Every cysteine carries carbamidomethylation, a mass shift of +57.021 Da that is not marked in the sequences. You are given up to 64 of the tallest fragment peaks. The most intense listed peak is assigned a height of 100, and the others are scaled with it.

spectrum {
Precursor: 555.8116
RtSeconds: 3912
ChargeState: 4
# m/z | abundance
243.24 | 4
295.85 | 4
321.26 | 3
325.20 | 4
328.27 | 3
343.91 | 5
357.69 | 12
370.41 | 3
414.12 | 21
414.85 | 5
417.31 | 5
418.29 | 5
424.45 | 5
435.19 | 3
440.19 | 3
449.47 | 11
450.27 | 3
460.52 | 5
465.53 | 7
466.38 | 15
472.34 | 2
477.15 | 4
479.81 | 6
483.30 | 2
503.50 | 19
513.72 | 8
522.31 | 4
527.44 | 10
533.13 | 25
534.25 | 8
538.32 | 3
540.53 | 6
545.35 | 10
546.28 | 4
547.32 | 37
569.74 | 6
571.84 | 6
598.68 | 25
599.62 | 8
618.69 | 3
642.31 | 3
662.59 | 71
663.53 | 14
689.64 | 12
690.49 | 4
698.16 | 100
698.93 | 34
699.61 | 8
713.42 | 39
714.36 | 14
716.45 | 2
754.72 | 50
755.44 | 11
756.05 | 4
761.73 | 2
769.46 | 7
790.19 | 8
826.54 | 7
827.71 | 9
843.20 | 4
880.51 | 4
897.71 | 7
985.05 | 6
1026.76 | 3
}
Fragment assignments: 414.12 is b8++, 449.47 is b9++, 503.50 is y13+++, 527.44 is b5-H2O+ or y14+++, 533.13 is y9++, 545.35 is b5+, 546.28 is b5+ isotope, 598.68 is y10++, 642.31 is b6+, 662.59 is y11++, 698.16 is y12++, 713.42 is b7+, 714.36 is b7+ isotope, 754.72 is y13++, 790.19 is y14++, 826.54 is b8+, 897.71 is b9+
Sequences that fit:
* KPMSTPAIAQMLATILYSKR (very likely)
PTMs: none
Chemical formula: C99H170N26O27S2
Monoisotopic mass: 2219.2170 Da
Explained intensity: 57%
From protein: Proteasome subunit beta (ACA1_057790, L8GX50)
Protein's organism: Acanthamoeba castellanii
Measured neutral mass: 2219.217 Da

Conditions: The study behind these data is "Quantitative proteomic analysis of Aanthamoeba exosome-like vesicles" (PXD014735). Source organism: Acanthamoeba castellanii. Recorded for this sample: strain: ATCC 30010; material: extracellular vesicles from culture supernatant; medium: PYG medium (proteose peptone yeast extract glucose); extract: exosome-like vesicle protein, trypsin digest, desalted. Digestion of the proteins employed trypsin. For these measurements the instrument was LTQ Orbitrap and fragmentation was done by CID. Fragment masses are of low resolution, good to about 0.5 m/z.